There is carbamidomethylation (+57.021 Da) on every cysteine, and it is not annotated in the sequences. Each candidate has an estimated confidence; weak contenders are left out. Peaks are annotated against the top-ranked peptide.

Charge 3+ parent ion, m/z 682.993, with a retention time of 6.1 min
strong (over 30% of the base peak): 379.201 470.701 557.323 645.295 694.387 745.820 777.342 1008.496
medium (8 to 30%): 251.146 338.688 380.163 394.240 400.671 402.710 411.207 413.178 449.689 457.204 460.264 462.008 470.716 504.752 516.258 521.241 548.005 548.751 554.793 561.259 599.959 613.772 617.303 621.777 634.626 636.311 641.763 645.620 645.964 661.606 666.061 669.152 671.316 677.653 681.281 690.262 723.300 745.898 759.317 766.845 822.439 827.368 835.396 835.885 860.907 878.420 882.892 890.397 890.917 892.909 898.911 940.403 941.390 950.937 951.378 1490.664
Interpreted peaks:
ion	m/z
y4	460.264
y5	557.323
y6	694.387
y7	822.439
y9	1008.496
y9^2+	504.752
y15^2+	898.911
y16^3+	645.295
b2	251.146
b3	379.201
b4	516.258
b5	617.303
b6	777.342
b7	940.403
b7^2+	470.701
b9^2+	548.751
b12	1490.664
b12^2+	745.820
b16^2+	950.937
y6-H2O^2+	338.688
y7-H2O^2+	402.710
y15-NH3^2+	890.397
b6-H2O	759.317
b6-H2O^2+	380.163
Candidates: {"IHQHTCYVGEQHPALEK": 0.99}
Measured neutral mass: 2045.957 Da
Order not fixed by the main ion series: A14-E16

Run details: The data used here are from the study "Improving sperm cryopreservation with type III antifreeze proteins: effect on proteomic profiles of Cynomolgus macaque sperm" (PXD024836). Recorded for this sample: organism: Macaca fascicularis; material: sperm. The protease used was trypsin. Run on timsTOF Pro.